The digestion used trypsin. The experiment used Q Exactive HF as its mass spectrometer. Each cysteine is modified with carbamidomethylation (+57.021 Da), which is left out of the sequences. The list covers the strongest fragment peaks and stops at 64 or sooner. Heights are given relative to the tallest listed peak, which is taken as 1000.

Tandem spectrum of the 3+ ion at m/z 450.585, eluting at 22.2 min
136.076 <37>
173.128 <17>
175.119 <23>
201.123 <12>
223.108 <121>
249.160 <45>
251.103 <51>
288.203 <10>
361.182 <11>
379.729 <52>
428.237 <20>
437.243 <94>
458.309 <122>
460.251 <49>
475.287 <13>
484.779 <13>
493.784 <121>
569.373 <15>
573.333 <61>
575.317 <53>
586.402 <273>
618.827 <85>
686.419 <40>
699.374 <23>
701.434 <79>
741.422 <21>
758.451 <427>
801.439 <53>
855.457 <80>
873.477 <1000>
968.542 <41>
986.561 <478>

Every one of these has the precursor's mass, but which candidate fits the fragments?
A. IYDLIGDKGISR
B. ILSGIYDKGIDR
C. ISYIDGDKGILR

It's C: ISYIDGDKGILR.

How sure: secure
Labelled peaks: {"y1+ +R": 175.119, "y2+ +L": 288.203, "y4+ +GI": 458.309, "y5+ +K": 586.402, "y6+ +D": 701.434, "y7+ +G": 758.451, "y7++": 379.729, "y8+ +D": 873.477, "y8++": 437.243, "y9+ +I": 986.561, "y9++": 493.784, "y10++ +Y": 575.317, "y11++ +S": 618.827, "b2+ +IS": 201.123, "y5-NH3+": 569.373, "y7-NH3+": 741.422, "y8-H2O++": 428.237, "y9-H2O+": 968.542, "y9-H2O++": 484.779, "a2+": 173.128, "internal SY-CO": 223.108, "internal SY": 251.103, "imm Y": 136.076}